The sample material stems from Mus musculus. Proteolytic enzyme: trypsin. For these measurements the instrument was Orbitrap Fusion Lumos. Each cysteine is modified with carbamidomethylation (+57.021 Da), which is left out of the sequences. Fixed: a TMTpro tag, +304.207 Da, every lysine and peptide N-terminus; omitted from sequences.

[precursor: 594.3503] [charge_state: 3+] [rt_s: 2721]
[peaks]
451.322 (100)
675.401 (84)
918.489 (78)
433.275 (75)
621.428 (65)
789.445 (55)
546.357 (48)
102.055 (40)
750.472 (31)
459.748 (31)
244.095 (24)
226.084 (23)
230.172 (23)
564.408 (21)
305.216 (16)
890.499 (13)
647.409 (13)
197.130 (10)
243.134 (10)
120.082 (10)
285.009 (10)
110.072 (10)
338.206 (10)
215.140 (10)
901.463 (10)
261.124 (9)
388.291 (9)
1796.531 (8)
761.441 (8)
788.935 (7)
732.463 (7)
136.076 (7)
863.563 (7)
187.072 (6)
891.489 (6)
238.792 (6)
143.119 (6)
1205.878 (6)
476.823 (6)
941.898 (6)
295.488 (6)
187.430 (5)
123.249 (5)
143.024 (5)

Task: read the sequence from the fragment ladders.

The neutral mass is 1780.029 Da for the 3+ precursor at m/z 594.3503.

The y ladder begins at 19.018 (water plus a proton) and is read from the C-terminus:
y1 451.322: +432.304 = K(+304.21)
y2 564.408: +113.086 = L/I
y3 621.428: +57.020 = G
y4 750.472: +129.044 = E
y5 863.563: +113.091 = L/I
Delta mass, final y ion to intact peptide (MH+): 917.47 = an unread stretch

b series, N-terminal residue first, counted from a proton (1.007):
b1 433.275: +432.268 = Q with the terminal +304.21
b2 546.357: +113.082 = L/I
b3 675.401: +129.044 = E
b4 789.445: +114.044 = N
b5 918.489: +129.044 = E

The sequence assigned to this spectrum is QLENELEGLK, and its computed mass is 1780.023 Da. Caveat: nothing in these steps tells L from I.

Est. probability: 0.99
Interpreted peaks:
ion	m/z
Imm-E	102.06
int(EG)	187.07
int(LE-CO)	215.14
int(EN-H2O)	226.08
int(LE)	243.13
int(EN)	244.10
intact tag	305.22
b1	433.28
y1	451.32
b2	546.36
y2	564.41
y3	621.43
a3	647.41
b3	675.40
y4-H2O	732.46
y4	750.47
b4	789.45
y5	863.56
a5	890.50
b5-NH3	901.46
b5	918.49